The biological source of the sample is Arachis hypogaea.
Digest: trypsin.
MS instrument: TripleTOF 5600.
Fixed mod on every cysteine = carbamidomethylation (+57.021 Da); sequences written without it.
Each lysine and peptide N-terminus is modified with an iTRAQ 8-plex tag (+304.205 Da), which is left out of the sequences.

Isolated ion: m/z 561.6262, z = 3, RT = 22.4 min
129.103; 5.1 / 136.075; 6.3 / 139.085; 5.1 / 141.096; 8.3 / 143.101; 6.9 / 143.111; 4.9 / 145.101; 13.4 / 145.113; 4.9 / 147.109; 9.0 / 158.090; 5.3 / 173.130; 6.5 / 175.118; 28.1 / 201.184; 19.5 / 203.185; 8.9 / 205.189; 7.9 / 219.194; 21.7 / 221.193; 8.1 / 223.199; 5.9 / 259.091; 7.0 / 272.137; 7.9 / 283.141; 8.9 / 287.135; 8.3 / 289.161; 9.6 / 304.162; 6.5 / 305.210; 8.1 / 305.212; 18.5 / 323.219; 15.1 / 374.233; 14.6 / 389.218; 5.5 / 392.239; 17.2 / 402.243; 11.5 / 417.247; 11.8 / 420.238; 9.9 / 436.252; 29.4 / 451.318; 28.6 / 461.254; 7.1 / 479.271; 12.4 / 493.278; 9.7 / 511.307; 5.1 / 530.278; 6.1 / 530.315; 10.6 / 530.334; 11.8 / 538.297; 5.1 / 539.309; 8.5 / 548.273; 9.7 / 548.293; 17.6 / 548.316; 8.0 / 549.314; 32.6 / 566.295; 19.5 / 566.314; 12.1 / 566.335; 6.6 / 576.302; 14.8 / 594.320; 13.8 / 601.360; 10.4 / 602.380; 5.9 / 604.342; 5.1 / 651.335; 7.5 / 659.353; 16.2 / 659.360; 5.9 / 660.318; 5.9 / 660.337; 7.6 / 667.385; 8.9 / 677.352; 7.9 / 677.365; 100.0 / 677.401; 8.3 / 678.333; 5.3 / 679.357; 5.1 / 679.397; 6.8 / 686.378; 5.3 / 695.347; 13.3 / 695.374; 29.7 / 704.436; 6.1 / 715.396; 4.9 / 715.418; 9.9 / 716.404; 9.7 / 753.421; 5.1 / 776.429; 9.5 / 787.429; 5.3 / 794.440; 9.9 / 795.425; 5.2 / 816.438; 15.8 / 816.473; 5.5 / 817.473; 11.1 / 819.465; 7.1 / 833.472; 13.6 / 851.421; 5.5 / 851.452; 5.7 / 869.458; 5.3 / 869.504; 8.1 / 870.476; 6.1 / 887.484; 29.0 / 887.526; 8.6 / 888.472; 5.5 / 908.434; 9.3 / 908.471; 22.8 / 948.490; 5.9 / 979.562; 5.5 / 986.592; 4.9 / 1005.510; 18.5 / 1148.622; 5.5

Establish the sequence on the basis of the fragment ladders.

Precursor m/z 561.6262 at 3+ works out to 1681.857 Da neutral mass.

Stepping through the y ions from the C-terminus, beginning from water plus a proton (19.018):
y1 175.118: +156.100 = R
y2 289.161: +114.043 = N
y3 402.243: +113.082 = L/I
y4 549.314: +147.071 = F
y5 677.365: +128.051 = Q
y6 776.429: +99.064 = V
The whole peptide (MH+) lies 906.44 above the last y ion, matching a stretch that the mass alone does not identify

b ions in order from the N-terminus, measured from a proton (1.007):
b1 392.239: +391.232 = S with the terminal +304.21
b2 479.271: +87.032 = S
b3 566.314: +87.043 = S
b4 679.397: +113.083 = L/I

Between the cleavages of b 679.397 and y 776.429, by the precursor mass: 228.05 = a stretch that the mass alone does not identify

The steps fix SSSL<gap 228.05>VQFLNR, where a mass stands for residues that they leave open. Each L may be isoleucine.

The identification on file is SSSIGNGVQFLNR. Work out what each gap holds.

GNG weighs 228.086, for the gap of 228.05.
Calculated mass 1681.905 Da; observed 1681.857 Da.

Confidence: 0.99
Labelled peaks:
158.090	y1-NH3
175.118	y1
272.137	y2-NH3
289.161	y2
305.212	cleaved tag
389.218	QFL internal
392.239	b1
402.243	y3
479.271	b2
548.293	b3-H2O
549.314	y4
566.314	b3
594.320	y11-NH3²⁺
660.337	y5-NH3
677.365	y5
679.397	b4
776.429	y6
816.438	y7-NH3
833.472	y7